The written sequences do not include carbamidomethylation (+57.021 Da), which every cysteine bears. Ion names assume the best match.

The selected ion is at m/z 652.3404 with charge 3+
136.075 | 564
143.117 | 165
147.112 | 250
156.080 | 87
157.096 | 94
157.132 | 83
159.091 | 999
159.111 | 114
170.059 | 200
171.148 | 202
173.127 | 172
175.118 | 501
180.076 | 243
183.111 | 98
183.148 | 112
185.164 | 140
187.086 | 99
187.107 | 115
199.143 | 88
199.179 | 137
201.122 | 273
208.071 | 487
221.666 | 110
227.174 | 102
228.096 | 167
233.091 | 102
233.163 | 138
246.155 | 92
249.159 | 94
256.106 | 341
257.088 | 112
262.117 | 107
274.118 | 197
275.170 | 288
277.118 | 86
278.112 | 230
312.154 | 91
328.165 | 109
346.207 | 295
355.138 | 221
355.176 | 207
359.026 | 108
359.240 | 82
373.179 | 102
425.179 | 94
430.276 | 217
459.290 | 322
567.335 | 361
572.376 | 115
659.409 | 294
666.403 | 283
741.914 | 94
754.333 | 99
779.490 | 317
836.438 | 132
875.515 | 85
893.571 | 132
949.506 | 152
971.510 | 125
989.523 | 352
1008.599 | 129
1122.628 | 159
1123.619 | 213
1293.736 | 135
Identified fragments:
* 136.075 = imm Y
* 147.112 = y1
* 201.122 = y2-NH3
* 275.170 = y3
* 278.112 = b2
* 346.207 = y4
* 425.179 = b3
* 459.290 = y5
* 572.376 = y6
* 659.409 = y7
* 754.333 = b6
* 971.510 = y11-H2O
* 989.523 = y11
Possible identities:
* YNFESLLVGDGTSILAGAK (99%)
PTMs: none | Elemental formula: C88H139N21O29 | Monoisotopic mass: 1954.0048 Da | Precursor error: -2.8 ppm | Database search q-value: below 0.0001 | Protein: Metallo-beta-lactamase domain-containing protein (NITMOv2_1319, A0A0K2GAX6) | Residues: 171-189 | Measured neutral mass: 1953.999 Da | Order not fixed by the main ion series: Y1-N2, E4-L6, L7-V8, G9-T12, G17-A18
Probably co-isolated: WSVVTSGLDDILVHALAR [z=3] - y1 175.118, y2 246.155, b2 274.118, y3 359.240, y4 430.276, y5 567.335, y6 666.403, y7 779.490, y10 1122.628

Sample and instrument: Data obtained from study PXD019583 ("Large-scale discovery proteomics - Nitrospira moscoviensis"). Material from Nitrospira moscoviensis was analysed. The sample: run type: fraction series; strain: M-1; genome: NZ_CP011801.1; material: cells; medium: NOB mineral salts medium with nitrite; setting: membrane bioreactor, steady state; extract: soluble protein fraction, high pH reversed-phase fractionated; fraction: high pH fraction 8. The peptides come from proteins digested with trypsin. The instrument was Q Exactive.